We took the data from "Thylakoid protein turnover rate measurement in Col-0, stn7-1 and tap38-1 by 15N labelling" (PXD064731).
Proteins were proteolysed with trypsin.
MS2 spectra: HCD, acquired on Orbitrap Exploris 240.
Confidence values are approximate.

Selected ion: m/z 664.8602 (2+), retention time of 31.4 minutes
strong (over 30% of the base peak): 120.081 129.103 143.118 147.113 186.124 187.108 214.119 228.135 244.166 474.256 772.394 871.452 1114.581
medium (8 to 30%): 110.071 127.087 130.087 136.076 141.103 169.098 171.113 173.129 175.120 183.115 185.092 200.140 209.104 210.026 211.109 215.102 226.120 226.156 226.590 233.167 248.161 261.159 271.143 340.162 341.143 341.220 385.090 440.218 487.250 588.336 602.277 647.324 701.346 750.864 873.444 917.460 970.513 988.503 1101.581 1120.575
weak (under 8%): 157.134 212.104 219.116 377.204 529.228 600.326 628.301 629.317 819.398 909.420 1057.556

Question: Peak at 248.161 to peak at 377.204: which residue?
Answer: That is a gap of 129.043, so it matches glutamate (E) (residue mass 129.043).

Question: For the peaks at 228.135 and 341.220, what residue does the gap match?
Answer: Delta = 113.085; match: leucine or isoleucine (L/I) (residue mass 113.084).

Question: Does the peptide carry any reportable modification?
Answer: No.

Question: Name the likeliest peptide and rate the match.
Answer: LNLATGDAVPETK, confident, 99%

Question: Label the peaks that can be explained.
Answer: 129.10 -> y(1)-H2O; 130.09 -> y(1)-NH3; 147.11 -> y(1); 200.14 -> a(2); 211.11 -> b(2)-NH3; 228.14 -> b(2); 248.16 -> y(2); 341.22 -> b(3); 377.20 -> y(3); 474.26 -> y(4); 917.46 -> y(9); 988.50 -> y(10); 1101.58 -> y(11)

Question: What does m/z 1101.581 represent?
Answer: The identity of the m/z 1101.581 peak is y(11): the last 11 residues (LATGDAVPETK), charge 1+.

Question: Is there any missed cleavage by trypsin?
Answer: None.

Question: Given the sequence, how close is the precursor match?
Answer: Theory gives m/z 664.8564; the error is then +5.6 ppm.